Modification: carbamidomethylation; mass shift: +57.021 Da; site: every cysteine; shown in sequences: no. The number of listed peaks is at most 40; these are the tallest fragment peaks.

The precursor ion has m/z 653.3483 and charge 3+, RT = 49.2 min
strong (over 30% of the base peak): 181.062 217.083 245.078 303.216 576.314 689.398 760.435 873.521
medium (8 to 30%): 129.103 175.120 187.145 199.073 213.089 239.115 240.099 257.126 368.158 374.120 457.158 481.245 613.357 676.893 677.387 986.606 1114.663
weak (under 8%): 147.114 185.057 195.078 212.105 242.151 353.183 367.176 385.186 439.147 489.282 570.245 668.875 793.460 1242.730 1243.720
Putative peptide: DEETIQQQILALSADKR, confident, 99%
Mods: none; Elemental formula: C82H140N24O31; Calculated mass: 1957.0116 Da; Precursor mass error: +5.8 ppm; Intensity explained: 72%; Bonds covered: 12 of 16; Source protein: Synapse-associated protein 1 (SYAP1, Q96A49); Residues: 132-148; Taxon: Homo sapiens; Precursor neutral mass: 1957.023 Da; Residues the ladder does not order: D1-E2, T4-Q6, A14-D15
Assignments: 175.120 y1, 303.216 y2, 489.282 y4, 576.314 y5, 689.398 y6, 760.435 y7, 873.521 y8, 986.606 y9, 1114.663 y10, 1242.730 y11, 245.078 b2, 374.120 b3, 613.357 y11-NH3++, 676.893 y12-H2O++, 677.387 y12-NH3++, 457.158 b4-H2O, 570.245 b5-H2O, 217.083 a2, 242.151 internal IQ, 257.126 internal QQ, 385.186 internal QQQ

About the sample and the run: Derived from Homo sapiens. The fragments were produced by HCD.